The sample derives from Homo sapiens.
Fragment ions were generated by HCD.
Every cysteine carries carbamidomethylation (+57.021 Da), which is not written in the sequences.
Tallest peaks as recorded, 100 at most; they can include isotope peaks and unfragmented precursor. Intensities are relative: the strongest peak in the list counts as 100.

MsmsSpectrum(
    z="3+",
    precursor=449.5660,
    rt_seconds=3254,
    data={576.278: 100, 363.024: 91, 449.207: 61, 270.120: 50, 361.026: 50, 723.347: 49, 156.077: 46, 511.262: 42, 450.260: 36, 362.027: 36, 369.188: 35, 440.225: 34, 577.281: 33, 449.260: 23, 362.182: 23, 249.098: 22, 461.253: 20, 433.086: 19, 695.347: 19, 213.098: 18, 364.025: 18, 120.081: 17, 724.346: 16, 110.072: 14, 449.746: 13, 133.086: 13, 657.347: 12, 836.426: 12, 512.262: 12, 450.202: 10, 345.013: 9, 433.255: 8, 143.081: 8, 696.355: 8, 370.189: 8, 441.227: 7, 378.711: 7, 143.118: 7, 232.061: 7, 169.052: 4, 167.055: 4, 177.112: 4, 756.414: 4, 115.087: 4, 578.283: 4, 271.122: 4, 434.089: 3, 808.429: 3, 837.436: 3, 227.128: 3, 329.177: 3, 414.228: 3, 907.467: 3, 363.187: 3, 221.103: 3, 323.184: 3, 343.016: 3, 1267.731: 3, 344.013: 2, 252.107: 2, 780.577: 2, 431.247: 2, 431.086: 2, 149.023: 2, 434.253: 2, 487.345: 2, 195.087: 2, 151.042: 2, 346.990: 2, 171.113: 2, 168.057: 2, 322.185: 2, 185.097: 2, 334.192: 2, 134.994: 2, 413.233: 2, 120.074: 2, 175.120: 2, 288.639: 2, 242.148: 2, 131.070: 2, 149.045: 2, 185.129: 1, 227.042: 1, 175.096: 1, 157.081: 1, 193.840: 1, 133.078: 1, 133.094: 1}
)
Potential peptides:
#1 (pyro)-QHLVDFLAAVGGH | 0.99
Modifications: cyclisation to pyroglutamate on the N-terminus | Precursor error: -1.3 ppm | Organism: Homo sapiens | Residues whose order the peaks leave open: Q1-H2
Assigned peaks:
110.072 Imm-H
115.087 int(AA-CO)
120.081 Imm-F
143.081 int(AA)
143.118 int(AV-CO)
156.077 y1
157.081 y1 isotope
171.113 int(AV)
185.097 y4²⁺
185.129 int(LA)
195.087 y2-H2O
213.098 y2
221.103 a2
242.148 int(AAV)
249.098 b2
252.107 y3-H2O
270.120 y3
271.122 y3 isotope
288.639 b5²⁺
329.177 y10³⁺
334.192 a3
362.182 b3
363.187 b3 isotope
369.188 y4
370.189 y4 isotope
433.255 a4
440.225 y5
441.227 y5 isotope
461.253 b4
511.262 y6
512.262 y6 isotope
576.278 b5
577.281 b5 isotope
578.283 b5 2nd isotope
695.347 a6
696.355 a6 isotope
723.347 b6
724.346 b6 isotope
836.426 b7
837.436 b7 isotope
907.467 b8